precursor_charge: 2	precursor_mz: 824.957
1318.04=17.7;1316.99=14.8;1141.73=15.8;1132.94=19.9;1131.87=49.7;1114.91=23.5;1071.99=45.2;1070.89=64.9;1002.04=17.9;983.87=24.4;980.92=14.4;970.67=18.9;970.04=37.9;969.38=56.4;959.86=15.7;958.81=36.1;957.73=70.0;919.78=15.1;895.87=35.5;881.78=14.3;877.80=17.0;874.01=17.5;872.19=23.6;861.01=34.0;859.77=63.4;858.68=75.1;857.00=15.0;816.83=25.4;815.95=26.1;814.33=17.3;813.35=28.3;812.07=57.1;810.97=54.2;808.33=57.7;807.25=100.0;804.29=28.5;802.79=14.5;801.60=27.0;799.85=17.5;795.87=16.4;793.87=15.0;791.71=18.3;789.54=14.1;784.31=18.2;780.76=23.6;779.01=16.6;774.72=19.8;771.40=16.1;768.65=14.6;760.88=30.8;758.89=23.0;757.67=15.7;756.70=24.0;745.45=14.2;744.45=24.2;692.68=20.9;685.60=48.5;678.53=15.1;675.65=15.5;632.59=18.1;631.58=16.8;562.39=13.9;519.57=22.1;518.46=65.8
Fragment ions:
518.46 → y(4)
631.58 → y(5) +L
744.45 → y(6) +L
858.68 → y(7) +N
957.73 → y(8) +V
1070.89 → y(9) +L
692.68 → b(6)
791.71 → b(7) +V
1131.87 → b(10) +NLL
1316.99 → b(12) +GQ
562.39 → b(5)-NH3
519.57 → y(4) iso1
745.45 → y(6) iso1
958.81 → y(8) iso1
1071.99 → y(9) iso1
1132.94 → b(10) iso1
Best match: YSTNLLVNLLGQWK 99%
Modified residues: none; Molecular formula: C77H121N19O21; Share of listed intensity explained: 31%; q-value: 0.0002; Observed mass: 1647.899 Da; Order not fixed by the main ion series: Y1-L5, G11-Q12, W13-K14

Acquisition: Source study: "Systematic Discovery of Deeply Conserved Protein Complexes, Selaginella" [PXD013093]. The biological material was derived from Selaginella moellendorffii. The sample: run type: fraction series; material: green tissue; extract: native protein extract, size exclusion chromatography; fraction: SEC fraction 04. The digesting enzyme was trypsin. What were the spectra measured on? Orbitrap Fusion Lumos. The fragment scans are low resolution (about ±0.5 m/z).